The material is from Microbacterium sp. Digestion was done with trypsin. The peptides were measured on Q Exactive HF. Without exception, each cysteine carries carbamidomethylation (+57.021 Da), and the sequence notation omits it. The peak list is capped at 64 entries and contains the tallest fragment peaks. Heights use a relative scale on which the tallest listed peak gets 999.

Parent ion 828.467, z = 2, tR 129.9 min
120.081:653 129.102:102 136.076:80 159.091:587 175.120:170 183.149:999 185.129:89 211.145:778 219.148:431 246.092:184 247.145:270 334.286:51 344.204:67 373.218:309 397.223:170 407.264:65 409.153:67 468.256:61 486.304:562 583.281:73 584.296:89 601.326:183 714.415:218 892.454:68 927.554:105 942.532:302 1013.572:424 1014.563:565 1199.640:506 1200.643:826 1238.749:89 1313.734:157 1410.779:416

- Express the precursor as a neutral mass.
  Taking the proton mass 1.00728 off the m/z and then multiplying by 2 gives 1654.919 Da.

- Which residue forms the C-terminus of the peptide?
  Arginine, written R.

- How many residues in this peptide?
  14 residues long.

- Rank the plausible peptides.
  VFPLWADILDLPTR
ID confidence: high, 90%

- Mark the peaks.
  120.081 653 immonium F
129.102 102 none
136.076 80 none
159.091 587 immonium W
175.120 170 y1
183.149 999 internal PL-CO
185.129 89 none
211.145 778 internal PL
219.148 431 a2
246.092 184 none
247.145 270 b2
334.286 51 none
344.204 67 b3
373.218 309 y3
397.223 170 internal PLW
407.264 65 none
409.153 67 none
468.256 61 none
486.304 562 y4
583.281 73 none
584.296 89 y5-NH3
601.326 183 y5
714.415 218 y6
892.454 68 none
927.554 105 none
942.532 302 y8
1013.572 424 y9
1014.563 565 none
1199.640 506 y10
1200.643 826 none
1238.749 89 none
1313.734 157 none
1410.779 416 none